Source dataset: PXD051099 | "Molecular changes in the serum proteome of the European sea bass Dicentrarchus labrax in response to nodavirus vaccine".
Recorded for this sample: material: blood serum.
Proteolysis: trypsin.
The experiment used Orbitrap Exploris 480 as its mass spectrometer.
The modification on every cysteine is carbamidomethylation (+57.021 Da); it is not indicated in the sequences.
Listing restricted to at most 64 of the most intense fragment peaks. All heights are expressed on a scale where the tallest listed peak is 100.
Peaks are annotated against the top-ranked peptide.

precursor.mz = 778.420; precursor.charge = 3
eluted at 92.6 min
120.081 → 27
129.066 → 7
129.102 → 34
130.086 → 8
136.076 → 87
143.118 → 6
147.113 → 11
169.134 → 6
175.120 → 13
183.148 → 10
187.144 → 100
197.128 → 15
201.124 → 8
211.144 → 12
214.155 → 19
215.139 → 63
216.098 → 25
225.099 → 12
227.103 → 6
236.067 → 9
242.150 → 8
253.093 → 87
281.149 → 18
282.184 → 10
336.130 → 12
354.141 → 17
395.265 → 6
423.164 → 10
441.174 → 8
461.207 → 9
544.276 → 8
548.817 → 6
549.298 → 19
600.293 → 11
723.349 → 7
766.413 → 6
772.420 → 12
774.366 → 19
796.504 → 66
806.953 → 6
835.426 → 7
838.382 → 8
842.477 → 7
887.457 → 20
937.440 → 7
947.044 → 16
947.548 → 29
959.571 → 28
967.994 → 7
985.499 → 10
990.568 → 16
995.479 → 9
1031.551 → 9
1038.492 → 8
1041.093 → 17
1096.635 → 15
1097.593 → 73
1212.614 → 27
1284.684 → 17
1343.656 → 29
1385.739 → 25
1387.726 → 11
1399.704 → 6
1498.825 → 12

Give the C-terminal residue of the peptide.
Residue: arginine (R).

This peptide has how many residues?
21 residues.

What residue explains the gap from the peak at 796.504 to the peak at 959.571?
They sit 163.067 apart, and that matches tyrosine (Y) (residue mass 163.063).

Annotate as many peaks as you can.
175.120: y1+ +R
796.504: y7+
959.571: y8+ +Y
1096.635: y9+ +H
548.817: y9++
1284.684: y11+ +GM
1385.739: y12+ +T
1498.825: y13+ +I
947.044: y17++
990.568: y18++ +S
1041.093: y19++ +T
253.093: b2+ +DH
354.141: b3+ +T
441.174: b4+ +S
835.426: b8+
336.130: b3-H2O+
423.164: b4-H2O+
1031.551: b10-H2O+
225.099: a2+
772.420: precursor-H2O+++
282.184: internal-PLA
395.265: internal-PLAL
136.076: Y immonium
947.548: y17++ isotope

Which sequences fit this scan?
DHTSPLALITGMHYPLAQLVR, secure
Looks chimeric with: TLMDPIITEYYAK/2 at m/z 779.40, with y1+ 147.113, b2+ 215.139, b4+ 461.207, y4+ 544.276, y6+ 774.366, y7+ 887.457, y9+ 1097.593, y10+ 1212.614, y11+ 1343.656